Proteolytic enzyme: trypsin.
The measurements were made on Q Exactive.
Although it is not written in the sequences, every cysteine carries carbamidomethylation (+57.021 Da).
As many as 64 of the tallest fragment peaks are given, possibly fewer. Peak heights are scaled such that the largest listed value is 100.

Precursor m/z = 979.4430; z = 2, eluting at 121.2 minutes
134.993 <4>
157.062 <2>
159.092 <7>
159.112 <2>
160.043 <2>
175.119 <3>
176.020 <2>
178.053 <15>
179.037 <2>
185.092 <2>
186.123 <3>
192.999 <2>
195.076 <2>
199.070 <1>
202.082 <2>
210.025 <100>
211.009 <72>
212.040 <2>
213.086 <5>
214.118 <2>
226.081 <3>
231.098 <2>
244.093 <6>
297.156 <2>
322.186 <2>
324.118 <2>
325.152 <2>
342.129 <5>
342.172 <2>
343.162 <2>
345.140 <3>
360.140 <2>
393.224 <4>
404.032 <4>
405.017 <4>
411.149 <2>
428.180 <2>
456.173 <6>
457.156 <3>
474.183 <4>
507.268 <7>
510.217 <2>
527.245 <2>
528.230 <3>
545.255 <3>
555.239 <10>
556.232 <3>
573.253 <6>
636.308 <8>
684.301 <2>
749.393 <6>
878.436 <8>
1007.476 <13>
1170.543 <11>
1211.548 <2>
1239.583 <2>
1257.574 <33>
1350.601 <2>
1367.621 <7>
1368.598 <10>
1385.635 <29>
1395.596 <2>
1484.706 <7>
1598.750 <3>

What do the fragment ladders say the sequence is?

Precursor: m/z 979.4430; charge: 2+; neutral mass: 1956.871 Da.

In the y series, reading runs from the C-terminus and begins at water plus a proton (19.018):
y1 175.119: +156.101 = R
y2 322.186: +147.067 = F
y3 393.224: +71.038 = A
y4 507.268: +114.044 = N
y5 636.308: +129.040 = E
y6 749.393: +113.085 = L/I
y7 878.436: +129.043 = E
y8 1007.476: +129.040 = E
y9 1170.543: +163.067 = Y
y10 1257.574: +87.031 = S
y11 1385.635: +128.061 = Q
y12 1484.706: +99.071 = V
y13 1598.750: +114.044 = N
Gap from the last y ion to MH+: 359.13 = a gap, not read here

b ladder, read from the N-terminal end, beginning with a proton (1.007):
b2 231.098: +230.091 = a gap consistent with E + T, or M + V
b3 360.140: +129.042 = E
b4 474.183: +114.043 = N
b5 573.253: +99.070 = V

Together the steps give [gap 230.091]ENVQSYEELENAFR, with each open stretch written as its mass. Mass does not tell L from I, so L stands for either.

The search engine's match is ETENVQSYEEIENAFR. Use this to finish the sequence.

230.091 = ET (calculated 230.090)
The peptide's calculated mass is 1956.870 Da.

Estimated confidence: 0.99
Ions assigned: y1 at 175.119, int. NV-CO at 186.123, b2-H2O at 213.086, int. NV at 214.118, int. EN-H2O at 226.081, b2 at 231.098, int. EN at 244.093, y2 at 322.186, int. ENV-H2O at 325.152, b3-H2O at 342.129, int. ENV at 343.162, int. TEN at 345.140, b3 at 360.140, y3 at 393.224, b4-H2O at 456.173, b4-NH3 at 457.156, b4 at 474.183, y4 at 507.268, a5 at 545.255, b5-H2O at 555.239, b5-NH3 at 556.232, b5 at 573.253, y5 at 636.308, y6 at 749.393, y7 at 878.436, y8 at 1007.476, y9 at 1170.543, y10 at 1257.574, y11-H2O at 1367.621, y11-NH3 at 1368.598, y11 at 1385.635, y12 at 1484.706, y13 at 1598.750